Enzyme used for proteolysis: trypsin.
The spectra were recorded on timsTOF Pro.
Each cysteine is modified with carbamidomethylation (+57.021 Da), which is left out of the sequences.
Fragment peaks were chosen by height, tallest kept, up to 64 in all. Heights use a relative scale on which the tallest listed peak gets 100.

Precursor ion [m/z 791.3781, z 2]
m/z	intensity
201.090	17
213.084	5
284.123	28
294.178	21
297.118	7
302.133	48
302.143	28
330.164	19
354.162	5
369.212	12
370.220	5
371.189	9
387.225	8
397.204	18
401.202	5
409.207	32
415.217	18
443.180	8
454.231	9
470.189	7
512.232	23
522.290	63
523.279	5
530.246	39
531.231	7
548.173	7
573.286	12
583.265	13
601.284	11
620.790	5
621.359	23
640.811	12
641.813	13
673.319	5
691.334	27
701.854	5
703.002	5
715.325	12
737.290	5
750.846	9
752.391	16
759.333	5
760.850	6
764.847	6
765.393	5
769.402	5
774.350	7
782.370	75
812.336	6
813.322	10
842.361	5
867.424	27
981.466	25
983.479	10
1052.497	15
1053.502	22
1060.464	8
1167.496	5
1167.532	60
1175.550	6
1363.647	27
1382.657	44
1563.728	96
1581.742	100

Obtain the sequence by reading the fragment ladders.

Precursor m/z 791.3781, charge 2+, neutral mass 1580.742 Da.

Series: y; read from: C-terminus; start: water plus a proton (19.018):
y2 294.178: +275.160 = a gap that could be F + K
y3 409.207: +115.029 = D
y4 522.290: +113.083 = L/I
y5 621.359: +99.069 = V
y6 752.391: +131.032 = M
y7 867.424: +115.033 = D
y8 981.466: +114.042 = N
y9 1052.497: +71.031 = A
y10 1167.532: +115.035 = D
What remains between the final y ion and the whole peptide (MH+)? 414.22 = a gap that this step does not resolve

The b series goes from the N-terminus, and its starting value is a proton (1.007):
b2 201.090: +200.083 = a gap that could be A + E
b3 302.133: +101.043 = T
b4 415.217: +113.084 = L/I
b5 530.246: +115.029 = D
b6 601.284: +71.038 = A
b7 715.325: +114.041 = N
b ion 1060.464: +345.139 = a gap that this step does not resolve

Partial sequence: [200.083 Da]TLDANDMVLD[275.160 Da]. Any L could be I.

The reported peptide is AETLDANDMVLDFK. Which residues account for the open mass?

- AE: calculated 200.080, observed 200.083
- FK: calculated 275.163, observed 275.160
Peptide mass: 1580.739 Da (calculated).

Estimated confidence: 0.99
Peak labels:
201.09	b2
284.12	b3-H2O
294.18	y2
302.13	b3
330.16	internal TLD
387.23	a4
397.20	b4-H2O
401.20	internal TLDA
409.21	y3
415.22	b4
512.23	b5-H2O
522.29	y4
530.25	b5
573.29	a6
583.27	b6-H2O
601.28	b6
621.36	y5
640.81	y11^2
691.33	y12^2
715.33	b7
752.39	y6
782.37	p-H2O^2
812.34	b8-H2O
813.32	b8-NH3
867.42	y7
981.47	y8
1052.50	y9
1060.46	b10
1167.53	y10
1363.65	y12-H2O
1581.74	p